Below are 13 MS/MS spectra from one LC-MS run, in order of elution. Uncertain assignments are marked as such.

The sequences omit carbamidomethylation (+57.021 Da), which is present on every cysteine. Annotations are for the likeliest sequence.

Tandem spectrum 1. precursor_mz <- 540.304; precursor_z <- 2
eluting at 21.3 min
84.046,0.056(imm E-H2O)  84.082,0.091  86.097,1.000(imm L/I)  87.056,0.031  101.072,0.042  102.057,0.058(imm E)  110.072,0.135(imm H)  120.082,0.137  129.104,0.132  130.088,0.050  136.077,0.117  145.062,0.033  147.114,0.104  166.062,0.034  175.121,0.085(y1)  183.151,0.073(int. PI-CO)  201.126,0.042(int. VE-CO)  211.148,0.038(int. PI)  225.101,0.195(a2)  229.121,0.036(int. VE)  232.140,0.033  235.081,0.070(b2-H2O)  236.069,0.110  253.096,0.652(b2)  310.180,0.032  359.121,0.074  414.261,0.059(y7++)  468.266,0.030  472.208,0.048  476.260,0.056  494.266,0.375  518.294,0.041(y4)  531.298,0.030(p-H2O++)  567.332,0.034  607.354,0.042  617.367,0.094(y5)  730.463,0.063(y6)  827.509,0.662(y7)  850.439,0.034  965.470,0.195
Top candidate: DHPIVETLR, fairly high
Modifications: none
Calculated mass: 1078.5771 Da
Neutral mass: 1078.593 Da
Residues whose order the peaks leave open: D1-H2, E6-L8

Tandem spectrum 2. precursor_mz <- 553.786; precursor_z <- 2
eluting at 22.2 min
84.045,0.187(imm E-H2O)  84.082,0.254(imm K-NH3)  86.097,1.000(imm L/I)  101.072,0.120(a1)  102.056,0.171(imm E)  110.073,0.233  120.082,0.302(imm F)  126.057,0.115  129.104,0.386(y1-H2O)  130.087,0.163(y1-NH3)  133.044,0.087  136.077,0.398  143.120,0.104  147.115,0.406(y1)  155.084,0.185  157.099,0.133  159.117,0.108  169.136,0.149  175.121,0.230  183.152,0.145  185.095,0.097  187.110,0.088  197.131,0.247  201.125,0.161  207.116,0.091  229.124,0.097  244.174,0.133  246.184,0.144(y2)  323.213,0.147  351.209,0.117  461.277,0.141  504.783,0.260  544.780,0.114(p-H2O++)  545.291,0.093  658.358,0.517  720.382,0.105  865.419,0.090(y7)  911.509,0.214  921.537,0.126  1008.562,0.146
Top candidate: QLDNNFEVK, low
Neutral mass: 1105.557 Da

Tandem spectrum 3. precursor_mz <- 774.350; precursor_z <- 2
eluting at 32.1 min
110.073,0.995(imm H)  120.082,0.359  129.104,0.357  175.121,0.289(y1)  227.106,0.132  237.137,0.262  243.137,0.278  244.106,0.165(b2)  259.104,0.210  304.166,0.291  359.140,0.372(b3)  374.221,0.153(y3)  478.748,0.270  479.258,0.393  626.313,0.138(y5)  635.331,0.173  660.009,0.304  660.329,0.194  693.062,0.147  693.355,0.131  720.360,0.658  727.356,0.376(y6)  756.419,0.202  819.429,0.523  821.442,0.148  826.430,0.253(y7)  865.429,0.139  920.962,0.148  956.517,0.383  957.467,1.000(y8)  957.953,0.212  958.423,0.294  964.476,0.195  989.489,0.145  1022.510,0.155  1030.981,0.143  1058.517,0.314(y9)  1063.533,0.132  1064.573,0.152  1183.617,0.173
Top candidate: GWDMTMVTHDQAR, high
Modifications: none
Calculated mass: 1546.6657 Da
Neutral mass: 1546.685 Da
Residues whose order the peaks leave open: G1-W2, H9-D10, Q11-A12

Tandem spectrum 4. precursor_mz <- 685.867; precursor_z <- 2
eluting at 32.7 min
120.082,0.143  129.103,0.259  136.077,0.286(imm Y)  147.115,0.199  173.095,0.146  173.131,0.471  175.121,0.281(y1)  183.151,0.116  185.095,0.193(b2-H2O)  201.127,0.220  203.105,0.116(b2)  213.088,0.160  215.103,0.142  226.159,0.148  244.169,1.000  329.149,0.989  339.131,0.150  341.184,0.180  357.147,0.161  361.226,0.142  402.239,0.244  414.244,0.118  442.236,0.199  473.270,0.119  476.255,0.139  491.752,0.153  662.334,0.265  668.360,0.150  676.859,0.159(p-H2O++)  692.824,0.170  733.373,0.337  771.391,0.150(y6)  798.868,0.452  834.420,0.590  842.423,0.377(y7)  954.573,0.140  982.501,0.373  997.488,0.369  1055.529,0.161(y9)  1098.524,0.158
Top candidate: TTLNVAQAYYAR, fairly high
Modifications: none
Calculated mass: 1369.6990 Da
Neutral mass: 1369.719 Da
Residues whose order the peaks leave open: N4-V5, Q7-A11

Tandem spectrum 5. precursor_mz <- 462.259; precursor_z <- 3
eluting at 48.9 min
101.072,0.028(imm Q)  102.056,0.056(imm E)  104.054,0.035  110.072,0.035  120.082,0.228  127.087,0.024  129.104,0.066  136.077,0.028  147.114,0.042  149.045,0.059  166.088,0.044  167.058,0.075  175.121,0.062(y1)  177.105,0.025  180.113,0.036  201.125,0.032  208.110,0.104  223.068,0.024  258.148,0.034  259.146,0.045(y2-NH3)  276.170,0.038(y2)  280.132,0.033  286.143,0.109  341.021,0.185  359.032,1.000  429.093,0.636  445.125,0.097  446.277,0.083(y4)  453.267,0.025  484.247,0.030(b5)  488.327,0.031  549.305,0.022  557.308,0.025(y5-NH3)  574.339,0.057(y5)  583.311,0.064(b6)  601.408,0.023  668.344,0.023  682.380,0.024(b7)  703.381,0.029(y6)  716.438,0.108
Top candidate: SPLGEVVEQGITR, fairly high
Modifications: none
Calculated mass: 1383.7358 Da
Neutral mass: 1383.755 Da
Residues whose order the peaks leave open: S1-E5, G10-I11

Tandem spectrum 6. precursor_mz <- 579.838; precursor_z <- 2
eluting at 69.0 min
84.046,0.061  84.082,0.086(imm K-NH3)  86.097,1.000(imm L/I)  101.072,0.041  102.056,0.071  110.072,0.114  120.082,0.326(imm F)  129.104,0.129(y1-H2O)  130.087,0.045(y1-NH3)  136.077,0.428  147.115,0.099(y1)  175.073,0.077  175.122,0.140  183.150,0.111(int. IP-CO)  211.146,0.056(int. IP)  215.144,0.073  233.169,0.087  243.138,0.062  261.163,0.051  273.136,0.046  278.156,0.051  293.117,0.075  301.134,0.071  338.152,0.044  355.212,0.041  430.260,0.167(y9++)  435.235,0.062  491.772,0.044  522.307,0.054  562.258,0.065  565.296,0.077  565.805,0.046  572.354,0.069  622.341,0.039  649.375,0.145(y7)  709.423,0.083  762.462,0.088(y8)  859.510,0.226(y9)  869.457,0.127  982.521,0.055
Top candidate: ADIPLGFGVAAK, fairly high
Modifications: none
Calculated mass: 1157.6445 Da
Neutral mass: 1157.661 Da
Residues whose order the peaks leave open: A1-I3, G6-A11

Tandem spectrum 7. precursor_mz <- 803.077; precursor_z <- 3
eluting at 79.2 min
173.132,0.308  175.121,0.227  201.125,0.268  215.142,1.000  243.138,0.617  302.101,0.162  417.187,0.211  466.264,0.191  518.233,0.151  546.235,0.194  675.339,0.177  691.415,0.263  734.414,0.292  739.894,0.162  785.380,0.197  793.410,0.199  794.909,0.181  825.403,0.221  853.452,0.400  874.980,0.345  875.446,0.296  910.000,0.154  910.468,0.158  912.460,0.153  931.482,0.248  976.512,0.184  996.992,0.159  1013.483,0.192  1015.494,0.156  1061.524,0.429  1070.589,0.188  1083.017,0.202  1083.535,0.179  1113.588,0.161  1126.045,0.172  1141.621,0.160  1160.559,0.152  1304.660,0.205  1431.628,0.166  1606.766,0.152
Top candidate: no confident match
Neutral mass: 2406.209 Da

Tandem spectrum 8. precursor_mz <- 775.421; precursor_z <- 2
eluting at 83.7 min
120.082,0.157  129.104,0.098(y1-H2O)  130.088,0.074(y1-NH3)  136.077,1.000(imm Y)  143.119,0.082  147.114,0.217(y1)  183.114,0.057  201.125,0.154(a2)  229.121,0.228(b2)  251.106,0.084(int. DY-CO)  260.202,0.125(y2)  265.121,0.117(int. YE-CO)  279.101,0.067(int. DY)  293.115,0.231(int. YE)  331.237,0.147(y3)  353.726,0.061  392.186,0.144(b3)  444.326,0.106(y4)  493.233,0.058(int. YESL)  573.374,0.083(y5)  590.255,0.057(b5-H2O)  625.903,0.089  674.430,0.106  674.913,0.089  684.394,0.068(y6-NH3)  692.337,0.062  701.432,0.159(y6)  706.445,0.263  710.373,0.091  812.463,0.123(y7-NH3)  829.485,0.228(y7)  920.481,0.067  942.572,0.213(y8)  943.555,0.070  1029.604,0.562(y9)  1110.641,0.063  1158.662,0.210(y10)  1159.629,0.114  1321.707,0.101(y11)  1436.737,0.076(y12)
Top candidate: LDYESLQQELALK, high
Modifications: none
Calculated mass: 1548.8035 Da
Neutral mass: 1548.827 Da
Residues whose order the peaks leave open: none

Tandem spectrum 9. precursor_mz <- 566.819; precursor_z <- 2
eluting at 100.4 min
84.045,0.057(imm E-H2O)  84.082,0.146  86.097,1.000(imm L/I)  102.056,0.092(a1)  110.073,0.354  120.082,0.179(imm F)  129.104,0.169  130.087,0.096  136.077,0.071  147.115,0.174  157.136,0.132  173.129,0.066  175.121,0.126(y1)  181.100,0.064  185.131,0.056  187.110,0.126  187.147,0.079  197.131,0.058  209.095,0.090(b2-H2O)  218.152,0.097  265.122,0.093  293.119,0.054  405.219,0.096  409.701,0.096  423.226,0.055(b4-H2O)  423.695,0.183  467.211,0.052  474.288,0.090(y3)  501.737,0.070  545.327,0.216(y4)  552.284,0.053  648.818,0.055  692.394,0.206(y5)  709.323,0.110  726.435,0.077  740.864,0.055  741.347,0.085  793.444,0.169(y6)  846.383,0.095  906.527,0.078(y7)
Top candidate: EPLTFAWLR, high
Modifications: none
Calculated mass: 1131.6077 Da
Neutral mass: 1131.623 Da
Residues whose order the peaks leave open: E1-P2, W7-L8

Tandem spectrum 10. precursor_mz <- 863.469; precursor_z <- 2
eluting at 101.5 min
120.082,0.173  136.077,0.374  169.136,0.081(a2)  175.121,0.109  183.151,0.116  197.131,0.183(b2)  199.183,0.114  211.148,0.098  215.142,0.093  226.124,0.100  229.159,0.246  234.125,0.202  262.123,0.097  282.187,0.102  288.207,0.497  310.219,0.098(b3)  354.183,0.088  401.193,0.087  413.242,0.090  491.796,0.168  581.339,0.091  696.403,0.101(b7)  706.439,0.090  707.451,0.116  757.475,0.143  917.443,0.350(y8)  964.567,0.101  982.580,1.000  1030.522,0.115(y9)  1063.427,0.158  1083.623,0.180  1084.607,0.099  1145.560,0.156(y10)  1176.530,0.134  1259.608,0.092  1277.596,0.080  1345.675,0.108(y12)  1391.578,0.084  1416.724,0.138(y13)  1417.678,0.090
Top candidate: VPIASIDIPSGWDVEK, fairly high
Modifications: none
Calculated mass: 1724.8985 Da
Neutral mass: 1724.923 Da
Residues whose order the peaks leave open: V1-P2, S5-I6, P9-K16

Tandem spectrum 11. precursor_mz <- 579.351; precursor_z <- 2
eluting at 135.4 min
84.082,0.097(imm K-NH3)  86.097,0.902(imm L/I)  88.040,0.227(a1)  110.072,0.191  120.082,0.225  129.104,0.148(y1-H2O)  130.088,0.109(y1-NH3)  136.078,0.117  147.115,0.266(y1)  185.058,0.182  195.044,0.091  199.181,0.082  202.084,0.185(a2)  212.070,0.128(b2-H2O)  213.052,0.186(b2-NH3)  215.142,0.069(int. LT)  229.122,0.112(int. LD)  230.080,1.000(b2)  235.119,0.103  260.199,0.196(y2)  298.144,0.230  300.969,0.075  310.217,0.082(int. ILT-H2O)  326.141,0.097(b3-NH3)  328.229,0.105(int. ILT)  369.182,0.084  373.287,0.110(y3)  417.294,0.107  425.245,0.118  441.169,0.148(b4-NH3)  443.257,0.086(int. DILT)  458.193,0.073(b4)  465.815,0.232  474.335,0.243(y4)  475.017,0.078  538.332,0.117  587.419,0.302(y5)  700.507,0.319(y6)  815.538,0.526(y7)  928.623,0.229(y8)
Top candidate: DNLDILTLLK, high
Modifications: none
Calculated mass: 1156.6703 Da
Neutral mass: 1156.687 Da
Residues whose order the peaks leave open: D1-N2

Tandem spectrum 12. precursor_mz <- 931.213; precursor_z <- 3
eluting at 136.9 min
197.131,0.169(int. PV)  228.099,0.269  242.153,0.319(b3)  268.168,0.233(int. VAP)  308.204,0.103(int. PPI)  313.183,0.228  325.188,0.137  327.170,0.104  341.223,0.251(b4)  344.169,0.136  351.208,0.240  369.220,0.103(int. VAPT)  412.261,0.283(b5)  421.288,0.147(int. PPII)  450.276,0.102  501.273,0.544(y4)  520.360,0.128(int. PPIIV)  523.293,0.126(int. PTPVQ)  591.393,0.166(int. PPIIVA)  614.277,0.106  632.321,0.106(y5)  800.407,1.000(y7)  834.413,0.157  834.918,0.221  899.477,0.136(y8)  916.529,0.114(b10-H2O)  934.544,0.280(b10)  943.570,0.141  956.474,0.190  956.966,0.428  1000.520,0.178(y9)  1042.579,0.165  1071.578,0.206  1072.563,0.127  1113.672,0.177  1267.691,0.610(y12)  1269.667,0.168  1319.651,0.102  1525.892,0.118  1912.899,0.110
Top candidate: AVAVAPTPVQPPIIVAPVATVPAMPQEK, fairly high
Modifications: none
Calculated mass: 2790.5718 Da
Neutral mass: 2790.617 Da
Residues whose order the peaks leave open: A1-A3, P6-Q10, P11-A16, P17-A19, P22-A23, P25-K28

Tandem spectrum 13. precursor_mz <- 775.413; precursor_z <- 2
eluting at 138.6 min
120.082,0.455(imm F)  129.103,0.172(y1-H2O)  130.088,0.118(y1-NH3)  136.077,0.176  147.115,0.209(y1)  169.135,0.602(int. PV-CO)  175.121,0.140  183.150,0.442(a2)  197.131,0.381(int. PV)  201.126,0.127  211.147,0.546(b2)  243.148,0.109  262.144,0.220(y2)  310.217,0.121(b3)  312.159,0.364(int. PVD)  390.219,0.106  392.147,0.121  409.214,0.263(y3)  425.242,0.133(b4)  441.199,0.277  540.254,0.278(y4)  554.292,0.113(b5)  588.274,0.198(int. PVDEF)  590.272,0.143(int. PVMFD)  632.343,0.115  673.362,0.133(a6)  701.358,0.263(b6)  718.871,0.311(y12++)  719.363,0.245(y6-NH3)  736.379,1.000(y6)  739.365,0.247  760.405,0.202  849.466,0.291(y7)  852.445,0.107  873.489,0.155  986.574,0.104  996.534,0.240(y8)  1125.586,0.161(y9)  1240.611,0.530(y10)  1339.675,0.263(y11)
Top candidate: LPVDEFLPVMFDK, high
Modifications: none
Calculated mass: 1548.7898 Da
Neutral mass: 1548.811 Da
Residues whose order the peaks leave open: P8-V9

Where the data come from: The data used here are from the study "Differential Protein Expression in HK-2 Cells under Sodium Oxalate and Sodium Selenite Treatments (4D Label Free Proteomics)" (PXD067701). Species of origin: Homo sapiens. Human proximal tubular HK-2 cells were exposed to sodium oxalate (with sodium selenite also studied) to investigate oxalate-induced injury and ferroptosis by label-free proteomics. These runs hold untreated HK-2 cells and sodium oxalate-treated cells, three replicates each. Sample details: strain: HK-2; material: cells. Digest: trypsin. Mass spectrometer Q Exactive, fragmentation HCD.